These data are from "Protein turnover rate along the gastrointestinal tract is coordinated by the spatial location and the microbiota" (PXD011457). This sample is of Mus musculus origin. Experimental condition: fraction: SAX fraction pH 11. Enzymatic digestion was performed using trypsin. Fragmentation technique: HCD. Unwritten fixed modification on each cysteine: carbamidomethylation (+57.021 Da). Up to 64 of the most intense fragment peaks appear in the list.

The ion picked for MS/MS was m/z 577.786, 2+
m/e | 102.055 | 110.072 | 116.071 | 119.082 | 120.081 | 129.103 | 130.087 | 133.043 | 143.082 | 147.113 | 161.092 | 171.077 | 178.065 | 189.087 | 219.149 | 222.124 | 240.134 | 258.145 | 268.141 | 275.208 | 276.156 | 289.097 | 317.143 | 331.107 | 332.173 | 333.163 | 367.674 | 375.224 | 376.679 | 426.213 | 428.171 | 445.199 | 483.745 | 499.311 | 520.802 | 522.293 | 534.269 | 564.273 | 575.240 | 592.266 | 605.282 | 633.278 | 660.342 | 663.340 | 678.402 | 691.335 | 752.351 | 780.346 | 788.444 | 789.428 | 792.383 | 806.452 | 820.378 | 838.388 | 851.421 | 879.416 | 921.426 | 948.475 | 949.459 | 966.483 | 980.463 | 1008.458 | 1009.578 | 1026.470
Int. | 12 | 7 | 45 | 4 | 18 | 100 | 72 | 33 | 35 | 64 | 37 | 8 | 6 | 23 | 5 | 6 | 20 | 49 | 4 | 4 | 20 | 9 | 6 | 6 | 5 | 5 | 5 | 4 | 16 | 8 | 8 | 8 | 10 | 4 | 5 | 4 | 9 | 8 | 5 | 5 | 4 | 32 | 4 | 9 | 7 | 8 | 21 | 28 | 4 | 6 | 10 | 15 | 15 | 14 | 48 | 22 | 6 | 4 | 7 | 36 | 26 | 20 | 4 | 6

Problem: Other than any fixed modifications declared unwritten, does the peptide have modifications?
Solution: No reportable modification.

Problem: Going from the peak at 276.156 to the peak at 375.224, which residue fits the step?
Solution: Measured gap 99.068 versus residue mass 99.068: a match to valine (V).

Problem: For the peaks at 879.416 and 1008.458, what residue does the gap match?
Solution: The gap amounts to 129.042; the matching residue is glutamate (E) at residue mass 129.043.

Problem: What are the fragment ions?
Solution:
y1 147.113
y2 276.156
y3 375.224
y4 522.293
y6 806.452
y7 966.483
y7 2+ 483.745
y8 2+ 534.269
b2 189.087
b5 633.278
b5 2+ 317.143
b6 780.346
b7 879.416
b8 1008.458
y1-H2O 129.103
y1-NH3 130.087
y2-H2O 258.145
y6-H2O 788.444
y6-NH3 789.428
y7-H2O 948.475
y7-NH3 949.459
b2-H2O 171.077
b3-H2O 331.107
a2 161.092
a5 605.282
a6 752.351
a7 851.421
a8 980.463
int. CQ 289.097
int. CQR 445.199
int. CQRF 592.266
imm E 102.055
imm F 120.081
imm C(cam) 133.043

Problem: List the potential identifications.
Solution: STCQRFVEK
Match probability: 0.99